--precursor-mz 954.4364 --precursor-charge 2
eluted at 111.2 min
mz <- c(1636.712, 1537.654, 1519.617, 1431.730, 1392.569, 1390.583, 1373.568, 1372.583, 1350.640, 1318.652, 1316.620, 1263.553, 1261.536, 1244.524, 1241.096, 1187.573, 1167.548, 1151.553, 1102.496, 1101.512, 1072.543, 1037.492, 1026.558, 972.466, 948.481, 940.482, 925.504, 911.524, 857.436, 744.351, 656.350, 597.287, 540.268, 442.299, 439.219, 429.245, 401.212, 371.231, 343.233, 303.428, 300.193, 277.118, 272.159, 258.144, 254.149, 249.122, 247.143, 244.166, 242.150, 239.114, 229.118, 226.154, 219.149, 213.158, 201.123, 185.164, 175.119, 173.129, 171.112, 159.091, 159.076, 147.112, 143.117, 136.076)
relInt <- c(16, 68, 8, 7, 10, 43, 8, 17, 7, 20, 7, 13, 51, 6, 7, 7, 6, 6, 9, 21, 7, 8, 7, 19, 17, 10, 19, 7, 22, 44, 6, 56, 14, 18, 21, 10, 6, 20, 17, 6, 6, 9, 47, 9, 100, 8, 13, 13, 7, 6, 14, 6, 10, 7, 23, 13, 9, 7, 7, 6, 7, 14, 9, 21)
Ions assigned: y1 +K = 147.11; y3 +YE = 439.22; y4 +T = 540.27; y5 +G = 597.29; y6 +F = 744.35; y7 +L = 857.44; y8 +D = 972.47; y9 +E = 1101.51; y10 +C[Carbamidomethyl] = 1261.54; y11 +E = 1390.58; y12 +F = 1537.65; y13 +V = 1636.71; b2 +AS = 159.08; b3 +I = 272.16; b4 +V = 371.23; y2-H2O = 258.14; y10-NH3 = 1244.52; y11-H2O = 1372.58; y11-NH3 = 1373.57; y12-H2O = 1519.62; b3-H2O = 254.15; a3 = 244.17; a4 = 343.23; SI-CO internal = 173.13; IV-CO internal = 185.16; SI internal = 201.12; IV internal = 213.16; VF-CO internal = 219.15; DL internal = 229.12; VF internal = 247.14; FE-CO internal = 249.12; FE internal = 277.12; SIV internal = 300.19; imm Y = 136.08
Leading candidate: ASIVFEC[Carbamidomethyl]EDLFGTYEK
Reliability: 99%
Mods: carbamidomethylation on C7
Molecular formula: C86H126N18O29S
Calculated monoisotopic mass: 1906.8659 Da
Mass error: -4.0 ppm
Protein: Lyase/dioxygenase (BATR1942_01165, A0ABN3ZAR1)
Precursor neutral mass: 1906.858 Da

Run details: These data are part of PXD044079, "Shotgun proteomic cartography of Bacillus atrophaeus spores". The sample comes from Bacillus atrophaeus ATCC 9372. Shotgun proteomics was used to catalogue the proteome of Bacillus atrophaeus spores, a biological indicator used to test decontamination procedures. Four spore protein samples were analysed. The digest was prepared with trypsin. The instrument in this experiment was Q Exactive HF.